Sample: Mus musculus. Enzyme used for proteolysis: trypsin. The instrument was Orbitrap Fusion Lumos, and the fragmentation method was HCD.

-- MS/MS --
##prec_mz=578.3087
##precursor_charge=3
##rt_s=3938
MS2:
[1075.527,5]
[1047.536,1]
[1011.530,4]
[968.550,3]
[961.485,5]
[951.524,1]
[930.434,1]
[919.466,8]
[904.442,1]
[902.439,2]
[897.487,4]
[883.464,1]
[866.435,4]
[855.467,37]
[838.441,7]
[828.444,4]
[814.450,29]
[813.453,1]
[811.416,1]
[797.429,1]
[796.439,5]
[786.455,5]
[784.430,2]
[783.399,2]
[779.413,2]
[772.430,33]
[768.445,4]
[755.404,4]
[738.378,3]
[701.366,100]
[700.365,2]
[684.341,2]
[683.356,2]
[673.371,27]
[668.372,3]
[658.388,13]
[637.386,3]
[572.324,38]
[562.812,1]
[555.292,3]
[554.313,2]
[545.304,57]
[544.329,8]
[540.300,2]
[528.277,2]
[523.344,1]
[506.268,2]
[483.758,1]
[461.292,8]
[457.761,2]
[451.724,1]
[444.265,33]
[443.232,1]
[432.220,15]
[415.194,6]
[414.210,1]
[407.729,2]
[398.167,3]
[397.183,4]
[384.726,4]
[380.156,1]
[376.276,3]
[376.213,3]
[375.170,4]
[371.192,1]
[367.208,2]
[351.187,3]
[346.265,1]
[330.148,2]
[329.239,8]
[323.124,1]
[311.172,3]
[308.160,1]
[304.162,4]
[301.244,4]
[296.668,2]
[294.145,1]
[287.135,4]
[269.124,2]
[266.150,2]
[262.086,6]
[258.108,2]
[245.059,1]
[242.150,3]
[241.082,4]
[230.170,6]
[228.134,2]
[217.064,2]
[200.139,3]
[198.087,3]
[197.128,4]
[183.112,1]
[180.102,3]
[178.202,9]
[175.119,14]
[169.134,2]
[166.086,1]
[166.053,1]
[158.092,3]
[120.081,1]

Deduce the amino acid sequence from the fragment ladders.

In neutral form, the 3+ precursor at m/z 578.3087 has a mass of 1731.904 Da.

y ions, from the C-terminus, starting at water plus a proton (19.018):
y1 175.119: +156.101 = R
y2 304.162: +129.043 = E
y3 432.220: +128.058 = Q
y4 545.304: +113.084 = L/I
y5 658.388: +113.084 = L/I
y6 772.430: +114.042 = N
y7 919.466: +147.036 = M(+15.99)
What remains between the final y ion and the whole peptide (MH+)? 813.45 = an unread stretch

b ladder as read from the N-terminus, with a proton (1.007) as the base:
b1 329.239: +328.232 = V with the terminal +229.16
b2 444.265: +115.026 = D
b3 572.324: +128.059 = Q
b4 701.366: +129.042 = E
b5 814.450: +113.084 = L/I
b6 961.485: +147.035 = M(+15.99)
b7 1075.527: +114.042 = N

The assignment is [TMT6plex]-VDQEIM[Oxidation]NIIQER, and calculation gives its mass as 1731.903 Da. Note that the steps do not separate L from I.

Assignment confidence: very high, 99%
Peak assignments:
ion	m/z
y1-NH3	158.092
y1	175.119
internal-NI-CO	200.139
internal-NI	228.134
cleaved tag	230.170
internal-IQ	242.150
internal-QE	258.108
internal-M[Oxidation]N	262.086
y2-NH3	287.135
a1	301.244
y2	304.162
b1	329.239
internal-QEI	371.192
internal-IM[Oxidation]N	375.170
y3-H2O	414.210
y3-NH3	415.194
y3	432.220
b2	444.265
y7-NH3 2+	451.724
y4-NH3	528.277
a3	544.329
y4	545.304
b3-H2O	554.313
b3-NH3	555.292
b3	572.324
y5	658.388
a4	673.371
b4-H2O	683.356
b4-NH3	684.341
b4	701.366
y6-NH3	755.404
y6	772.430
a5	786.455
b5-H2O	796.439
b5-NH3	797.429
b5	814.450
y7-CH4SO	855.467
b6-CH4SO	897.487
y7-NH3	902.439
y7	919.466
b6	961.485
y8-CH4SO	968.550
b7-CH4SO	1011.530
a7	1047.536
b7	1075.527